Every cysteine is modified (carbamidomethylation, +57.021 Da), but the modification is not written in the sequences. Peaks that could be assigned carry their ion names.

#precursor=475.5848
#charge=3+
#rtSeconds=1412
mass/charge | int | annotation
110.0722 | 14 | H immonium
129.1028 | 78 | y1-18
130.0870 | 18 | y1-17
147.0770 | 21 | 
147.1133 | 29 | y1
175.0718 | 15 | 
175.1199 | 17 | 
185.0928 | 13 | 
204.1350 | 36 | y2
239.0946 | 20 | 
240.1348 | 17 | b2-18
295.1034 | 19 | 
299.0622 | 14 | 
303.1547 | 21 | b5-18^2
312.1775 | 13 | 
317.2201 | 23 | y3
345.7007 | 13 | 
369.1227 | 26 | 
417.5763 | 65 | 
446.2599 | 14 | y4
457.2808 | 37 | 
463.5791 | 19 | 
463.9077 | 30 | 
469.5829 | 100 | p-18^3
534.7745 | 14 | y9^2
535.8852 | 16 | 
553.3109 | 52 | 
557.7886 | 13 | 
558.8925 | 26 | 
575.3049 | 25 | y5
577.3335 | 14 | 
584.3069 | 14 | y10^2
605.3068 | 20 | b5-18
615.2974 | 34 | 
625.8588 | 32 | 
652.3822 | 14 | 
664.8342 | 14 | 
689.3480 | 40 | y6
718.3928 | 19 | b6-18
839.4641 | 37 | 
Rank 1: EKVHELNEEIGK
Confidence: 99%
Calculated mass: 1423.7307 Da
Precursor mass error: +1.3 ppm
Species: Homo sapiens

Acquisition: The sample originates from Homo sapiens. Frag. method: HCD.